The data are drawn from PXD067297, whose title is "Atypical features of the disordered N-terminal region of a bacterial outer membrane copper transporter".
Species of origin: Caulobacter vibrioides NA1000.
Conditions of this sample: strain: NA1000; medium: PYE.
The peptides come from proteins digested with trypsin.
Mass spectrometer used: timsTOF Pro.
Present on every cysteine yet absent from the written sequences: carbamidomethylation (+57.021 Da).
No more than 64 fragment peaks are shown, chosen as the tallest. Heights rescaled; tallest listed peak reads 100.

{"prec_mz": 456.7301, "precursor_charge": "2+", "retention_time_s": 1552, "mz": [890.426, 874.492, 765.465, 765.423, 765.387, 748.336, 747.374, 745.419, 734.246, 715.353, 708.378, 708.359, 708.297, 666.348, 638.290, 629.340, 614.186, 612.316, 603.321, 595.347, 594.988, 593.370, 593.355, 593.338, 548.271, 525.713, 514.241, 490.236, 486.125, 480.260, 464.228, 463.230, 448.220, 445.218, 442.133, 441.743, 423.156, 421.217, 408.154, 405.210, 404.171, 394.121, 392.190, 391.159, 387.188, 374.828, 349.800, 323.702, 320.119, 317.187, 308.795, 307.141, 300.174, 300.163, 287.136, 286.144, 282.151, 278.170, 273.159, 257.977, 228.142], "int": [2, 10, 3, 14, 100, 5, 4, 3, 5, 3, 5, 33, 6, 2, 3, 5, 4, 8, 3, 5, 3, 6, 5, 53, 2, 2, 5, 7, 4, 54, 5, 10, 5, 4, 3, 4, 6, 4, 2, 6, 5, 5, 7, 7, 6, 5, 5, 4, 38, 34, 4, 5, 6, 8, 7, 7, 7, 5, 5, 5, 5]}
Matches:
  FGDLYAAR | confident
Mods: none
Calculated monoisotopic mass: 911.4501 Da
Error: -4.9 ppm
Matched intensity: 58%
Bond coverage: 5 of 7
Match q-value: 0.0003
Protein: Arginine biosynthesis bifunctional protein ArgJ (argJ, Q9A3Y4)
Position in protein: 341-348
Protein's organism: Caulobacter vibrioides
Assigned peaks: {"y2-H2O": 228.142, "y3-NH3": 300.163, "y3": 317.187, "b3": 320.119, "precursor-NH3^2": 448.220, "y4-NH3": 463.230, "y4": 480.260, "y5": 593.338, "y6": 708.359, "y7-H2O": 747.374, "y7": 765.387}